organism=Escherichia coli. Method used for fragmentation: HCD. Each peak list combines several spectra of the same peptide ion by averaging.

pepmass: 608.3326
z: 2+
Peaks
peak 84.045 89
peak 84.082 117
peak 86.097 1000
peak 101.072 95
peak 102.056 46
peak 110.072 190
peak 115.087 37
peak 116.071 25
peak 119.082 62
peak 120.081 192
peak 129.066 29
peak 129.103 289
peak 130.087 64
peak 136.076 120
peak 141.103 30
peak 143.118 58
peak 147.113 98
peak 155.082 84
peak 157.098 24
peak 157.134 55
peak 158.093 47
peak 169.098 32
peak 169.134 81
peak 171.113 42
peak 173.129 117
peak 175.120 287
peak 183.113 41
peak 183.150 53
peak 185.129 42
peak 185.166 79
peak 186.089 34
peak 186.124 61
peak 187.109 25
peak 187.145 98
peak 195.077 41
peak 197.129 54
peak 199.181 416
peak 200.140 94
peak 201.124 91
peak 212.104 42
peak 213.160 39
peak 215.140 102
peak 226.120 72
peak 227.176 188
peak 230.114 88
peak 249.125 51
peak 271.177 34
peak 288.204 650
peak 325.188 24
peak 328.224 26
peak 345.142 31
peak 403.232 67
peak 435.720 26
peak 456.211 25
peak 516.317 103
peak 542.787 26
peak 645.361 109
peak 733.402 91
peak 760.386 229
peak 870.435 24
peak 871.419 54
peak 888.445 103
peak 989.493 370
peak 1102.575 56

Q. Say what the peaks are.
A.
y1 +R 175.120
y2 +I 288.204
y3 +D 403.232
y4 +I 516.317
y5 +E 645.361
y6 +D 760.386
y7 +Q 888.445
y8 +T 989.493
y9 +L 1102.575
b2 +IL 227.176
b3 +T 328.224
y1-NH3 158.093
y2-NH3 271.177
y7-H2O 870.435
y7-NH3 871.419
y7-H2O++ 435.720
y9-H2O++ 542.787
a2 199.181
LT-CO internal 187.145
LT-H2O internal 197.129
TQ-H2O internal 212.104
LT internal 215.140
TQ internal 230.114
TQD internal 345.142
Imm-E-H2O 84.045
Imm-L/I 86.097
Imm-Q 101.072
Imm-E 102.056

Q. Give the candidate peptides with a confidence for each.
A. ILTQDEIDIR (0.99)

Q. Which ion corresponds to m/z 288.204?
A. m/z 288.204 is identified as y2, representing the last 2 residues (IR), charge 1+.

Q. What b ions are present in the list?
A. b2 and b3.

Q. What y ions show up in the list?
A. y1, y2, y3, y4, y5, y6, y7, y8 and y9.

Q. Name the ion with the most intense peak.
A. m/z 86.097 is labelled Imm-L/I, which refers to the immonium ion of leucine or isoleucine.